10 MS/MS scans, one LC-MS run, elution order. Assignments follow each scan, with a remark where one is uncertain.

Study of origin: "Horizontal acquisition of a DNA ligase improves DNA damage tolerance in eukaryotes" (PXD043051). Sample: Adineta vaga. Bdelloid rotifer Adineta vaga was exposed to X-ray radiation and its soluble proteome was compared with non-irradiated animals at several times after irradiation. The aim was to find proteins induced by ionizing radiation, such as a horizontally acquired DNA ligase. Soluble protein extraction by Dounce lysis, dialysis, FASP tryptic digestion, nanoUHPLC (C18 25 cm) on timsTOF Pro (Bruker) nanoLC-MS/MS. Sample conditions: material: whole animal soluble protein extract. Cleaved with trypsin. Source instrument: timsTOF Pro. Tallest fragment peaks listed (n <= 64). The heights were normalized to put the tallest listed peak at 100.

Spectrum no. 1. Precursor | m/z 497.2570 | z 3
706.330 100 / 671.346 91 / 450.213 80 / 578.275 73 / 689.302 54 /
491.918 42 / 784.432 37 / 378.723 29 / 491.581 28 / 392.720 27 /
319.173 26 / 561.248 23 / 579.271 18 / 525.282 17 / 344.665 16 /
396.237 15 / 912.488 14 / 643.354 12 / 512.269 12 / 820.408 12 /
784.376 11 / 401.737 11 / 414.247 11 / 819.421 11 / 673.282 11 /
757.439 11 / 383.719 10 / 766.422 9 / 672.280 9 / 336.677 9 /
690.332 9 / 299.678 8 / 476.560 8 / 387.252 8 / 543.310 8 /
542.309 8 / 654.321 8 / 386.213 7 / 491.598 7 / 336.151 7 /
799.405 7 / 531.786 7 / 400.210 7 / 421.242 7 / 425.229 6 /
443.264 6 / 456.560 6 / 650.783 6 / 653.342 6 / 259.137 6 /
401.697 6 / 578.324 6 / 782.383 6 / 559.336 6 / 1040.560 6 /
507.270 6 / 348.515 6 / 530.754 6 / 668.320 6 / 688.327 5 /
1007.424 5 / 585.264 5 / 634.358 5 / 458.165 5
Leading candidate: RKD(me)QEIQQMSGR (0.50); or R(me)KDQEIQQMSGR (0.25); or RK(me)DQEIQQMSGR (0.10)
Peak annotations for the first candidate:
y3: 319.173
y6-H2O(2+): 344.665
b6-H2O(2+): 383.719
b6(2+): 392.720
b3-H2O: 396.237
y7-NH3(2+): 401.697
b3: 414.247
y4: 450.213
precursor-NH3(3+): 491.581
precursor-NH3(3+) iso1: 491.918
b8-NH3(2+): 512.269
b4-NH3: 525.282
b4: 542.309
y5-NH3: 561.248
y5: 578.275
a5: 643.354
b5-H2O: 653.342
b5-NH3: 654.321
b5: 671.346
y6-H2O: 688.327
y6-NH3: 689.302
y6: 706.330
b6-H2O: 766.422
b6: 784.432
y7: 819.421
b7: 912.488
b8: 1040.560

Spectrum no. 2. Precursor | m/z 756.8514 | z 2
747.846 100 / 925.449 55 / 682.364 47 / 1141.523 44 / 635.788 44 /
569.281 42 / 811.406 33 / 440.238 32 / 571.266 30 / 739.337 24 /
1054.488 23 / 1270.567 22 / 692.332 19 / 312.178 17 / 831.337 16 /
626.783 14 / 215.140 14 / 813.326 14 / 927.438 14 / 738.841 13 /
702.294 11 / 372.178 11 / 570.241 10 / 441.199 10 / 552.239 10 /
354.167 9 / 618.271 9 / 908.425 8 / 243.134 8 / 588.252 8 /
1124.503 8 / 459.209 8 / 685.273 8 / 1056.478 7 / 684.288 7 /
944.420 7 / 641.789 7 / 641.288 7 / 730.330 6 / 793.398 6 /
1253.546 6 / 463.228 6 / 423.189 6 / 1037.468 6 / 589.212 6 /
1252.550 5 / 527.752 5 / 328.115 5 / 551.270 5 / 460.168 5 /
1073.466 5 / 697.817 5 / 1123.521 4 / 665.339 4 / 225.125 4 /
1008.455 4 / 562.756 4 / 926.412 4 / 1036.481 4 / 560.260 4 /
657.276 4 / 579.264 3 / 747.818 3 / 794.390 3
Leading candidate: ELESENELEQHR (0.99)
Elemental formula: C61H97N19O26; Matched intensity: 85%; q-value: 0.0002
Peak annotations:
a2: 215.140
b2-H2O: 225.125
b2: 243.134
y2: 312.178
b3-H2O: 354.167
b3: 372.178
y3: 440.238
b4-H2O: 441.199
b4: 459.209
int ESEN: 460.168
y7(2+): 463.228
y8(2+): 527.752
y4-H2O: 551.270
a5: 560.260
y9-NH3(2+): 562.756
y4: 569.281
b5-H2O: 570.241
y9(2+): 571.266
b5: 588.252
y10-H2O(2+): 626.783
y10(2+): 635.788
y5-NH3: 665.339
y5: 682.364
b6-H2O: 684.288
b6-NH3: 685.273
y11(2+): 692.332
b6: 702.294
precursor-H2O(2+): 747.846
y6-H2O: 793.398
y6: 811.406
b7-H2O: 813.326
b7: 831.337
y7-NH3: 908.425
y7: 925.449
b8-H2O: 926.412
b8: 944.420
y8-H2O: 1036.481
y8-NH3: 1037.468
y8: 1054.488
b9: 1073.466
y9-H2O: 1123.521
y9-NH3: 1124.503
y9: 1141.523
y10-H2O: 1252.550
y10-NH3: 1253.546
y10: 1270.567

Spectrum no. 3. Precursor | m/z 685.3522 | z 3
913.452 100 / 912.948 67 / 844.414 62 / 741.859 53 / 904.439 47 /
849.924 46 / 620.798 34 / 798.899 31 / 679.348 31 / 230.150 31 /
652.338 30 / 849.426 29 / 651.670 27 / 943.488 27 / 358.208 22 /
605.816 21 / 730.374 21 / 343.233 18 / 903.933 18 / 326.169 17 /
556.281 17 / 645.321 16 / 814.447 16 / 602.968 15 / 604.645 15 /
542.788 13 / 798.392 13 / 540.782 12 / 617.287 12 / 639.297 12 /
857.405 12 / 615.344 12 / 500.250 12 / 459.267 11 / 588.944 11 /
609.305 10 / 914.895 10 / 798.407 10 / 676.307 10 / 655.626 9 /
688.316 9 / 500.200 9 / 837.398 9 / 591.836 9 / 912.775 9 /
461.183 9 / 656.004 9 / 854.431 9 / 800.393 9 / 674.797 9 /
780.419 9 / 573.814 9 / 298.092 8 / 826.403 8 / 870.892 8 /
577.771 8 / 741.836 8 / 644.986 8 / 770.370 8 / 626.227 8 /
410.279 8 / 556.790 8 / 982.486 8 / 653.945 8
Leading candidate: TKQTVLE(me)C(cam)HVNDSNAPVK (0.75)
Peak annotations:
b2: 230.150
y3: 343.233
b3: 358.208
y10(2+): 540.782
b9(2+): 556.281
b10(2+): 605.816
y6: 615.344
y11(2+): 620.798
y17(3+): 651.670
precursor-H2O(3+): 679.348
y7: 730.374
y14(2+): 798.392
y8-H2O: 826.403
y8: 844.414
y16-H2O(2+): 903.933
y16-NH3(2+): 904.439
y16(2+): 912.948
y16(2+) iso1: 913.452
y9: 943.488

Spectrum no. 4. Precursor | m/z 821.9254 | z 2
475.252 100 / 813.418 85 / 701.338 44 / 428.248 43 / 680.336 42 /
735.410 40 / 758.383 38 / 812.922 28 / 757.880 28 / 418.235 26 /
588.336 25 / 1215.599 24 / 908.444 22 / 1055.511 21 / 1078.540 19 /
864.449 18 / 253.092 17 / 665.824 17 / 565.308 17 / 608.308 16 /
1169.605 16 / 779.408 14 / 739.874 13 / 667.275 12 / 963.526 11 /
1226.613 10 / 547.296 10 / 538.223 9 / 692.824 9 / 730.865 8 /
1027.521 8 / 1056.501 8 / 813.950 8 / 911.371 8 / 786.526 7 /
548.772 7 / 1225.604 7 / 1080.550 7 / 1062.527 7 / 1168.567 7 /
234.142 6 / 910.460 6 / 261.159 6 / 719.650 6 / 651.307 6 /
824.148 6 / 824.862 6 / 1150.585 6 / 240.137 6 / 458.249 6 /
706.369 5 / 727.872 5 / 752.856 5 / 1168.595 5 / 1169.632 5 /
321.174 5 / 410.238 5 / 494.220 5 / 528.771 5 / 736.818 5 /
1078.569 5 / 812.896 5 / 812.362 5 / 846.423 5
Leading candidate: KLADHN(deam)VEFIGPSSK (0.99)
Elemental formula: C73H115N19O24; Matched intensity: 80%; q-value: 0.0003
Peak annotations:
y2: 234.142
int DH: 253.092
int FI: 261.159
y3: 321.174
b4-H2O: 410.238
y4: 418.235
b4: 428.248
y5: 475.252
b5-H2O: 547.296
b5: 565.308
y6: 588.336
y11(2+): 608.308
y12(2+): 665.824
b6: 680.336
y13-NH3(2+): 692.824
y13(2+): 701.338
y7: 735.410
b14-H2O(2+): 739.874
y14(2+): 757.880
y14(2+) iso1: 758.383
b7: 779.408
precursor-H2O(2+): 812.922
precursor-NH3(2+): 813.418
y8-H2O: 846.423
y8: 864.449
b8: 908.444
y9: 963.526
a9: 1027.521
b9: 1055.511
y10: 1078.540
b10-H2O: 1150.585
b10: 1168.595
y11: 1215.599
b11: 1225.604
b11 iso1: 1226.613

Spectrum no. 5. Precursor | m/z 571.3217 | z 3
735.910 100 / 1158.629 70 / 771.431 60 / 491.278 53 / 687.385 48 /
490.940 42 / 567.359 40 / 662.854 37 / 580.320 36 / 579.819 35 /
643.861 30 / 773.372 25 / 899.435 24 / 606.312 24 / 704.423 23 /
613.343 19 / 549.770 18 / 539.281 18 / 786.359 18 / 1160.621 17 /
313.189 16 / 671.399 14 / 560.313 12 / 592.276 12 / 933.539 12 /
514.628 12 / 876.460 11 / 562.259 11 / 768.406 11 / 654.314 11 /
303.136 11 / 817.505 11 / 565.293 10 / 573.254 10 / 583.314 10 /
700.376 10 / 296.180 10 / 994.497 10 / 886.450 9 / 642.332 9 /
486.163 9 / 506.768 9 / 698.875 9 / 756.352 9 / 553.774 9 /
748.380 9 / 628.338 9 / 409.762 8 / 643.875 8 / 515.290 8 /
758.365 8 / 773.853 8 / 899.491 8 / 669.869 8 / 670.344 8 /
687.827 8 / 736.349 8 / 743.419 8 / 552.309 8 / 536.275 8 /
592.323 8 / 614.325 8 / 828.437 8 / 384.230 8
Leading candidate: GLAPSKPEDLHH(cam)LIK (0.65); or GLAPSKPEDLHHLIK(cam) (0.10)
Peak annotations for the first candidate:
int PSK: 313.189
y12(3+): 490.940
y12(3+) iso1: 491.278
int PSKPE: 539.281
y4: 567.359
y9(2+): 579.819
y9(2+) iso1: 580.320
int PEDLH: 592.276
y10(2+): 643.861
int PSKPED: 654.314
b12(2+): 670.344
y11(2+): 687.385
y5: 704.423
y12(2+): 735.910
y13(2+): 771.431
int PEDLHH(cam): 786.359
y6: 817.505
y9: 1158.629

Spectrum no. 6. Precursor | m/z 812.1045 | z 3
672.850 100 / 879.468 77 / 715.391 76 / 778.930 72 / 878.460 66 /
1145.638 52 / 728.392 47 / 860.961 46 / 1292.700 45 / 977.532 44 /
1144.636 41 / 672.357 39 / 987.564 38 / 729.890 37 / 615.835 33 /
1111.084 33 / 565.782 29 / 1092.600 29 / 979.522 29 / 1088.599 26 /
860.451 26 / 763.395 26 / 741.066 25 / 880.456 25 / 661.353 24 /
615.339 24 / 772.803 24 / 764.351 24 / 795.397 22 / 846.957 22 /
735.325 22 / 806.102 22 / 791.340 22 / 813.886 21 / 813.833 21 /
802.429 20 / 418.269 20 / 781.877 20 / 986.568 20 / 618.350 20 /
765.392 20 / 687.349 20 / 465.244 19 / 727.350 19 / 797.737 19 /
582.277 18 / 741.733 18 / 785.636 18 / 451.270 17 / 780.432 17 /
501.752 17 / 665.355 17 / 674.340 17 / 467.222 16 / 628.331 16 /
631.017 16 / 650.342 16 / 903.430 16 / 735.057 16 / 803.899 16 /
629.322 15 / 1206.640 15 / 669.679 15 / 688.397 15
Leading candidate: TLTAVH(cam)DAILHDLVYPAEITGK (0.30); or TLTAVHD(cam)AILHDLVYPAEITGK (0.05)
Peak annotations for the first candidate:
y4: 418.269
int HDLV: 465.244
b11(2+): 615.339
b11(2+) iso1: 615.835
y6: 618.350
b12(2+): 672.850
y7: 715.391
y13(2+): 728.392
b14(2+): 778.930
b7: 795.397
precursor-H2O(3+): 806.102
b15(2+): 860.451
y8: 878.460
y9: 977.532
b9: 979.522
b10: 1092.600

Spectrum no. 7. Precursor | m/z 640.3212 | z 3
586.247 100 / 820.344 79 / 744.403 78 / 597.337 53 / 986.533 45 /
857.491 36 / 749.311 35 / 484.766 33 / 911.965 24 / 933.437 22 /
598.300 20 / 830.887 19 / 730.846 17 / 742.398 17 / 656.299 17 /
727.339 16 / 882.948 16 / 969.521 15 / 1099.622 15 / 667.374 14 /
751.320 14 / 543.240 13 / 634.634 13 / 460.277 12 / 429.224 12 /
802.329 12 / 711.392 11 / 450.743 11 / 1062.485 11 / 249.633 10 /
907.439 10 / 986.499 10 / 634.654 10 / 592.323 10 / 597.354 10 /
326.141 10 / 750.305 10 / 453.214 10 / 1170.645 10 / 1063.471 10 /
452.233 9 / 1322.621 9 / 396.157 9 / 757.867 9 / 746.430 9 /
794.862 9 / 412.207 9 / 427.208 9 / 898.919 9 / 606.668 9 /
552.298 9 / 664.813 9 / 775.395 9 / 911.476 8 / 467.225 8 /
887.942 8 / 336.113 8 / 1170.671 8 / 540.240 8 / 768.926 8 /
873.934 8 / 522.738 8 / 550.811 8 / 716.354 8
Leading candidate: PGGGTTDYAIEIFHEALK (0.99)
Elemental formula: C87H131N21O28; Matched intensity: 59%; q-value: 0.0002
Peak annotations:
b6-H2O: 453.214
y4: 460.277
y8-H2O(2+): 484.766
b7: 586.247
y5: 597.337
precursor-NH3(3+): 634.654
y11(2+): 667.374
y12-NH3(2+): 716.354
y6: 744.403
b8: 749.311
y13(2+): 775.395
b15(2+): 794.862
b9-H2O: 802.329
b9: 820.344
y7: 857.491
y16-H2O(2+): 873.934
y16(2+): 882.948
b10: 933.437
y8-NH3: 969.521
y8: 986.533
b11: 1062.485
y9: 1099.622
y10: 1170.645
b13: 1322.621

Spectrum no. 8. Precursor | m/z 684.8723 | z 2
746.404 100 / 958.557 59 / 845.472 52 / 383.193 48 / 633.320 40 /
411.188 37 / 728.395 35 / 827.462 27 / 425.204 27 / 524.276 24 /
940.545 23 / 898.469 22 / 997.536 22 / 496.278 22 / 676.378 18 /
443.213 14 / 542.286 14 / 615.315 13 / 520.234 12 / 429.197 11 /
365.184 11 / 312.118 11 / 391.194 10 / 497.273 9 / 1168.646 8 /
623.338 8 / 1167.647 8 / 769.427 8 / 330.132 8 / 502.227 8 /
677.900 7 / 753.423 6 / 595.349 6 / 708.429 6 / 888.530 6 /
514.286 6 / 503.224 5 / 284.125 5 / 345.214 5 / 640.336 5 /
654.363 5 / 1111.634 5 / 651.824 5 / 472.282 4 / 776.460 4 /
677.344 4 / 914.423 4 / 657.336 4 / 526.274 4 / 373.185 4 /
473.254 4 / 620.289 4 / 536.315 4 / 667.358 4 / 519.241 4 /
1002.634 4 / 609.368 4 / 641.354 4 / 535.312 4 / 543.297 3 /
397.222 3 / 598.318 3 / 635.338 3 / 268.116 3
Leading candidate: VD(-h2o)DVLVLLESER (0.45); or VDD(-h2o)VLVLLESER (0.45)
Peak annotations for the first candidate:
a3: 284.125
b3: 312.118
y3-H2O: 373.185
a4: 383.193
y3: 391.194
b4: 411.188
int D(-h2o)DVL: 425.204
a5: 496.278
y4-H2O: 502.227
y4: 520.234
b5: 524.276
y5-H2O: 615.315
b6: 623.338
y5: 633.320
y11(2+): 635.338
y6-H2O: 728.395
y6: 746.404
y7-H2O: 827.462
y7: 845.472
y8-H2O: 940.545
y8: 958.557

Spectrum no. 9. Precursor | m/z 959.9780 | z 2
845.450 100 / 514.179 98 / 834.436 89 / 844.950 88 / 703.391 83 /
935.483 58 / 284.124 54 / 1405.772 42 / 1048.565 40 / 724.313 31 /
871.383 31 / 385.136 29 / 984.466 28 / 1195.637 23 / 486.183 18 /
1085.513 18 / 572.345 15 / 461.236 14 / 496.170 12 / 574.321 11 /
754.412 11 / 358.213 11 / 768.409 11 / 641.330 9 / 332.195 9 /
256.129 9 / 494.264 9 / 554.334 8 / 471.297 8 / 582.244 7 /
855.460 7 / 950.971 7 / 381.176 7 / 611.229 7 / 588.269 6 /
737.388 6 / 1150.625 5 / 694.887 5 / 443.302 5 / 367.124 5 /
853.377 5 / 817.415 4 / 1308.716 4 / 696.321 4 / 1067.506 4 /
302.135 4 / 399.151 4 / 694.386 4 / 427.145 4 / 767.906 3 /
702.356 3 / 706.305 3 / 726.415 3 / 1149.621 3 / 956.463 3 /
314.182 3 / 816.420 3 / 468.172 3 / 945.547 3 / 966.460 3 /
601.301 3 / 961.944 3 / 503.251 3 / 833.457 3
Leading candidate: DDPGEPLFLTPYLEQGK (0.99)
Elemental formula: C88H131N19O29; Matched intensity: 91%; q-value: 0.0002
Peak annotations:
int PGE: 284.124
y3-H2O: 314.182
y3: 332.195
int PLF: 358.213
b4-H2O: 367.124
int PGEP: 381.176
b4: 385.136
int DPGE: 399.151
y4: 461.236
int PLFL: 471.297
a5: 486.183
int PGEPL: 494.264
b5-H2O: 496.170
int PYLE: 503.251
b5: 514.179
int PLFLT: 572.345
y5: 574.321
b6: 611.229
int PGEPLF: 641.330
y12-H2O(2+): 694.386
y12-H2O(2+) iso1: 694.887
a7: 696.321
y12(2+): 703.391
b7-H2O: 706.305
b7: 724.313
y6: 737.388
y13(2+): 767.906
y7-H2O: 816.420
y7-NH3: 817.415
y7: 834.436
y15(2+): 844.950
y15(2+) iso1: 845.450
b8-H2O: 853.377
b8: 871.383
y8: 935.483
precursor-H2O(2+): 950.971
b9-H2O: 966.460
b9: 984.466
y9: 1048.565
b10-H2O: 1067.506
b10: 1085.513
y10: 1195.637
y11: 1308.716
y12: 1405.772

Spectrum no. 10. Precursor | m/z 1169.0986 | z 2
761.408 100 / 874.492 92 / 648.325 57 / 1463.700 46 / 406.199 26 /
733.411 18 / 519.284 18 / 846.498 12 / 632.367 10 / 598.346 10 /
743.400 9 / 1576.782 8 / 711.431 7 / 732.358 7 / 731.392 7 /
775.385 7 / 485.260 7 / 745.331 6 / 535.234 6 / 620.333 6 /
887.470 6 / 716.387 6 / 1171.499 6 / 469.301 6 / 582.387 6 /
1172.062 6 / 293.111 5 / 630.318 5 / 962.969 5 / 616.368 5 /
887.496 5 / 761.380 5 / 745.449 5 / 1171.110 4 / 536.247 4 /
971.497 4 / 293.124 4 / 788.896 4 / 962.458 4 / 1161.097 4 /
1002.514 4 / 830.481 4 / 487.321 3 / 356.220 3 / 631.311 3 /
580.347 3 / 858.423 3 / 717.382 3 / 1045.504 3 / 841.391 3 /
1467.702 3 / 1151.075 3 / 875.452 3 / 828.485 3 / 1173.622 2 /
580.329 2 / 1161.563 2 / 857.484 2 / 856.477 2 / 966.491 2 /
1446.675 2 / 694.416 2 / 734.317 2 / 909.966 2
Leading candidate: unknown